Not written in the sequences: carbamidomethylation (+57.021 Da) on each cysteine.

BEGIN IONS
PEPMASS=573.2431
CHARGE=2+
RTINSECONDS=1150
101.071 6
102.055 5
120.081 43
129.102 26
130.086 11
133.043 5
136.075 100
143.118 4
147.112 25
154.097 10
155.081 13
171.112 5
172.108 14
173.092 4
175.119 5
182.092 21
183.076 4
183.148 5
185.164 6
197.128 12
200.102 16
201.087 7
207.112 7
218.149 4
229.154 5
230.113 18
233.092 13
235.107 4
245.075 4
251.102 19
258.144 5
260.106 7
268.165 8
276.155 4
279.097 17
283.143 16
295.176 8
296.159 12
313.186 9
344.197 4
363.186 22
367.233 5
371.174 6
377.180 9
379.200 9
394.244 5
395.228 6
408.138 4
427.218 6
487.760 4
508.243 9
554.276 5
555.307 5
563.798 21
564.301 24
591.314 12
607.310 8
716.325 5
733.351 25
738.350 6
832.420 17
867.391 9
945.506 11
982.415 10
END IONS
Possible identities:
#1 YDEMVETMK [good]
Mods: none
Calculated mass: 1144.4780 Da
Precursor error: -5.6 ppm
Matched intensity: 34%
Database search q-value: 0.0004
Measured neutral mass: 1144.472 Da
Order not fixed by the main ion series: T7-M8
Ion assignments:
136.075: immonium Y
129.102: y1-H2O
147.112: y1
251.102: a2
279.097: b2
130.086: y1-NH3
982.415: y8
867.391: y7
379.200: y3
508.243: y4
607.310: y5
738.350: y6
102.055: immonium E
408.138: b3

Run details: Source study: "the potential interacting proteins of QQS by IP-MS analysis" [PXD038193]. The sample comes from Arabidopsis thaliana. Conditions of this sample: material: anthers; time: flower stage 12-15; genotype: wild type; extract: anti-FLAG immunoprecipitation. The protease used was trypsin. The instrument was LTQ, and the fragmentation method was HCD.